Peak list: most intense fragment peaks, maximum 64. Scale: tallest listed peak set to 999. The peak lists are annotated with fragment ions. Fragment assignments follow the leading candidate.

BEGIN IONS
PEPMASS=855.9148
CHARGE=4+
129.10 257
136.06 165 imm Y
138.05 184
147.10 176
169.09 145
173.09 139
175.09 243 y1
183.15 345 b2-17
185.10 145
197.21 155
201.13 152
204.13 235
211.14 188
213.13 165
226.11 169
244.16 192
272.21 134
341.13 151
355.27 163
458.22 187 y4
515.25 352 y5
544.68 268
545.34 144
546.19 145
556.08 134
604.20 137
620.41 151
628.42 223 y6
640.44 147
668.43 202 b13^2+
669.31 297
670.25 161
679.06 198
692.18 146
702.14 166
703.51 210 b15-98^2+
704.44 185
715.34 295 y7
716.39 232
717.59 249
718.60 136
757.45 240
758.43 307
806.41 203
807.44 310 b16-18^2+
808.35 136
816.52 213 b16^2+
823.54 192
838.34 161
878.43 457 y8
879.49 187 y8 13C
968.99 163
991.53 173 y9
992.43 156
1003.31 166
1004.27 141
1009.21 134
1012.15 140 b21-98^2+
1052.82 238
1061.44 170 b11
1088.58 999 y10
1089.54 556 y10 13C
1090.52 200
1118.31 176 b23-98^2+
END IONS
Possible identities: {"KAS(+79.97)NPAGSGPNHHAPQLSSDSVLPLYSLGPGER": "45%", "KASNPAGS(+79.97)GPNHHAPQLSSDSVLPLYSLGPGER": "35%", "KASNPAGSGPNHHAPQLS(+79.97)SDSVLPLYSLGPGER": "5%", "KASNPAGSGPNHHAPQLSSDS(+79.97)VLPLYSLGPGER": "5%"}
These differ only in where the modification sits.
Source protein: Adenylate cyclase type 8 (Adcy8, P97490); Protein positions: 65-97; Protein's organism: Mus musculus; Precursor neutral mass: 3419.630 Da

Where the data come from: Derived from Mus musculus. Recorded on Orbitrap Fusion Lumos. Fragment tolerance: 0.5 m/z.